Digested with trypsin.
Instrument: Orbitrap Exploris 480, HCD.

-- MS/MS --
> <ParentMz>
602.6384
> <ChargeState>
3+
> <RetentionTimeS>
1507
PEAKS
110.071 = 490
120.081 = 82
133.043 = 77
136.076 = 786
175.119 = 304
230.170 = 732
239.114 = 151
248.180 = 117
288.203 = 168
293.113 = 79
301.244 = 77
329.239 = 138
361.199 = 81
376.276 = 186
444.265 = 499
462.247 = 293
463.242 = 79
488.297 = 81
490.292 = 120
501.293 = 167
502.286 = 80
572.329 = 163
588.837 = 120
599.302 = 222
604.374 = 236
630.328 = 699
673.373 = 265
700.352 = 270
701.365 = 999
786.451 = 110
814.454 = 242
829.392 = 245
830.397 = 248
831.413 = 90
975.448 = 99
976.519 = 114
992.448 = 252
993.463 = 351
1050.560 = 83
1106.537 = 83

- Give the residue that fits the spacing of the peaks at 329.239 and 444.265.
  The match is asparagine (N) with deamidation: gap 115.026, residue mass 115.027.

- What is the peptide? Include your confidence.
  [TMT6plex]-VN[Deamidated]GEAIYETHTWR
How sure: high

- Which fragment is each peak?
  b(5) 701.37 | imm(Y) 136.08 | tag ion 230.17 | b(4) 630.33 | b(2) 444.27 | imm(H) 110.07 | y(1) 175.12 | y(3) 462.25 | y(5) 700.35 | a(5) 673.37 | y(7) 992.45 | y(6) isotope 830.40 | y(6) 829.39 | b(6) 814.45 | y(4) 599.30 | b(3) 501.29 | int. TH 239.11 | b(1) 329.24 | a(6) 786.45 | y(7)-NH3 975.45 | b(8) 1106.54 | y(2) 361.20 | int. YE 293.11 | a(1) 301.24

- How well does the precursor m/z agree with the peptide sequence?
  Theoretical m/z = 602.6388, thus error = -0.7 ppm.

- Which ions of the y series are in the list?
  y1, y2, y3, y4, y5, y6 and y7.

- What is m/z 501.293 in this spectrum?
  Ion b(3) is the peak at m/z 501.293: the first 3 residues (VNG), charge 1+.